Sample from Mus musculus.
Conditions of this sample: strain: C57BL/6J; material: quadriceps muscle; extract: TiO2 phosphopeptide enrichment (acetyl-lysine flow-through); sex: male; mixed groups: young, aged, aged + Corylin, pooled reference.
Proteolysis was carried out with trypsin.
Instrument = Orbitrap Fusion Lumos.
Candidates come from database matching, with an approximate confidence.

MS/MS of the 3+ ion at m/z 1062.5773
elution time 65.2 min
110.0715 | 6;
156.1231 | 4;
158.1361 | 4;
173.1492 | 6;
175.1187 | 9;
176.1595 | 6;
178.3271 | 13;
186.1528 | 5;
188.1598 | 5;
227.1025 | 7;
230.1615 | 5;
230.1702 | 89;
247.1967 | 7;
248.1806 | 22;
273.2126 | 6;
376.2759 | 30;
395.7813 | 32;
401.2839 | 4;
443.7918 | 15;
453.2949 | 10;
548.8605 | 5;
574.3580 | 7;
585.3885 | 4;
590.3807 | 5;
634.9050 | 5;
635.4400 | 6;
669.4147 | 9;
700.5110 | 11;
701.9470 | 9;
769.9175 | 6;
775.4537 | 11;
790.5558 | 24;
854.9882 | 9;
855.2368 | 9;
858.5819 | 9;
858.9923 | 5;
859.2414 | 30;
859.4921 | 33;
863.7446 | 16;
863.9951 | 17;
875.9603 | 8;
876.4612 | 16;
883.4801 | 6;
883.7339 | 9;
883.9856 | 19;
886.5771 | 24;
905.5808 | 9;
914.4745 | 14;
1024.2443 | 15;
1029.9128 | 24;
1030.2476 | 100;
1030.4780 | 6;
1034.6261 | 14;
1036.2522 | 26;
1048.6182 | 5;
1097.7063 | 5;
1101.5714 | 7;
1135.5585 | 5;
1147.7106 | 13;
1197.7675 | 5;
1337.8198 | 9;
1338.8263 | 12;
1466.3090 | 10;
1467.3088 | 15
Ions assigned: 230.17 [tag ion] | 376.28 [y1] | 395.78 [y3++] | 443.79 [b4++] | 453.29 [y4++] | 548.86 [b6++] | 574.36 [y6++] | 590.38 [b7-H2O++] | 634.91 [b8++] | 669.41 [b9-H3PO4++] | 700.51 [b2] | 769.92 [y9++] | 775.45 [b11-H3PO4++] | 790.56 [y3] | 858.58 [a4] | 875.96 [y11++] | 876.46 [y11++ isotope] | 886.58 [b4] | 905.58 [y4] | 914.47 [b13-H3PO4++] | 1029.91 [p-H3PO4+++] | 1034.63 [y5] | 1147.71 [y6] | 1197.77 [b7] | 1337.82 [b9-H3PO4] | 1338.83 [b9-H3PO4 isotope]
First choice: [+229.1629]-LK[+229.1629]GEPLTAS[+79.9663]PDC[+45.9877]EIIEDGK[+229.1629]K[+229.1629] [high]
Formula: C125[13C]16H238N27[15N]4O44PS2 | Calculated mass: 3184.6936 Da | Intensity explained: 46% | Bonds covered: 12 of 19 | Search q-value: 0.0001 | Protein match: Titin (Ttn, A2ASS6) | Residues the ladder does not order: L1-K2, G3-E4, P5-L6, P10-D11, C12-I14, G18-K19